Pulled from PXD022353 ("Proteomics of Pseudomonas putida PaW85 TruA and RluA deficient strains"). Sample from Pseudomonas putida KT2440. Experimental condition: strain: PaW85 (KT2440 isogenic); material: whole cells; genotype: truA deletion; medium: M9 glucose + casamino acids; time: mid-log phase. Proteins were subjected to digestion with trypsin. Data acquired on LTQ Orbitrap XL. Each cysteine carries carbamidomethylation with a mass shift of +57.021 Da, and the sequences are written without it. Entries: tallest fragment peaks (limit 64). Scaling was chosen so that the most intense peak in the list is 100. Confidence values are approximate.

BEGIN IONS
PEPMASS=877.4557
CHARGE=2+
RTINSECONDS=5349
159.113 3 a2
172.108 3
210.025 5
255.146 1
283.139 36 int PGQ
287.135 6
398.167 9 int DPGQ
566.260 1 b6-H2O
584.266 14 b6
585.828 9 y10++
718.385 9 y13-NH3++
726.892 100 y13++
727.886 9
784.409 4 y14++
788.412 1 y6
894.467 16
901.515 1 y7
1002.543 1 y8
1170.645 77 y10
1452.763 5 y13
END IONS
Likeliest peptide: SVDPGQPATLELNREK (strong)
Precursor mass error: -2.2 ppm
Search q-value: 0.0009
Protein: ATP-binding protein (PP_3988, Q88FU4)
Protein positions: 603-618
Order not fixed by the main ion series: S1-V2, P4-Q6, P7-A8, E11-K16